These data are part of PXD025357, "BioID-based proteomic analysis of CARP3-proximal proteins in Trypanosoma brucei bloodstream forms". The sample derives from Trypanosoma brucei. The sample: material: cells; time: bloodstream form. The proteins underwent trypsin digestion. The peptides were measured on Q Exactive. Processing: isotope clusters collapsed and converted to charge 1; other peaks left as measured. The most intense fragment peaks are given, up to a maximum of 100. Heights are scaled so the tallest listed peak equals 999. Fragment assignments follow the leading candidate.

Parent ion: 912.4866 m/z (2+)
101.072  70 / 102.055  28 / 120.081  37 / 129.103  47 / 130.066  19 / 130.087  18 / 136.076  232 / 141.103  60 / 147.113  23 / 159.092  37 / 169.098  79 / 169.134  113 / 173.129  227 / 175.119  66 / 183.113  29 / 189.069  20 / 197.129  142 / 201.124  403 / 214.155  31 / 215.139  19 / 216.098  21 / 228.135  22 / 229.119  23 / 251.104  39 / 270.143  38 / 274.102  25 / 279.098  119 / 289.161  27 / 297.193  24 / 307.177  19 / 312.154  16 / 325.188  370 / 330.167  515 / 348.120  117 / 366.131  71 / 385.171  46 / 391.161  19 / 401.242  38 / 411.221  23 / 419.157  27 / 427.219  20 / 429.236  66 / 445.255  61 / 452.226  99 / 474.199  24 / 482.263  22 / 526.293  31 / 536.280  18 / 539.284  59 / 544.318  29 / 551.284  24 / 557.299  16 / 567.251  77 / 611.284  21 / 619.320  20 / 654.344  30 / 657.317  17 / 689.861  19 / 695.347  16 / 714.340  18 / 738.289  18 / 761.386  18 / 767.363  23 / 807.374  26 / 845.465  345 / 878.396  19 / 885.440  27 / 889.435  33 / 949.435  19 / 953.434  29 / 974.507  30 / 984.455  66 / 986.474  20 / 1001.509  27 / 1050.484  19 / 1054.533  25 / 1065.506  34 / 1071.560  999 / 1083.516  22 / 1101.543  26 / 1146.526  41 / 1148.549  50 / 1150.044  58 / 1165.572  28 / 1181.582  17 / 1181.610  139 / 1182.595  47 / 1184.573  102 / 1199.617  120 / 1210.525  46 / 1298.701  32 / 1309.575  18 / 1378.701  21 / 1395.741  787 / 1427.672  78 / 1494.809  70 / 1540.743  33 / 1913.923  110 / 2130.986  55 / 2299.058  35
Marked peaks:
101.072: immonium Q
102.055: immonium E
120.081: immonium F
169.134: internal VP-CO
173.129: a2
175.119: y1
183.113: b2-H2O
197.129: internal VP
201.124: b2
228.135: internal VQ
229.119: internal EV
289.161: y2
312.154: b3-H2O
325.188: internal PVQ
330.167: b3
401.242: a4
411.221: b4-H2O
429.236: b4
445.255: y4
526.293: b5
536.280: y10++
544.318: y5
551.284: internal PVQPE
689.861: y13-NH3++
845.465: y8
974.507: y9
1054.533: y10-NH3
1071.560: y10
1181.610: y11-H2O
1182.595: y11-NH3
1199.617: y11
1395.741: y13
1494.809: y14
Candidate: SLEVPVQPEPGFVGVNR 99%
Formula: C82H130N22O25
Calculated mass: 1822.9577 Da
Precursor mass error: +0.5 ppm
Matched intensity: 64%
Cleavages seen: 12 of 16
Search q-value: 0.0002
Source protein: Flagellar radial spoke component, putative (Tb11.02.2060, Q385W9)
Protein positions: 215-231
Species: Trypanosoma brucei
Observed mass: 1822.959 Da
Stretches of unproven order: S1-L2, P10-F12, G14-V15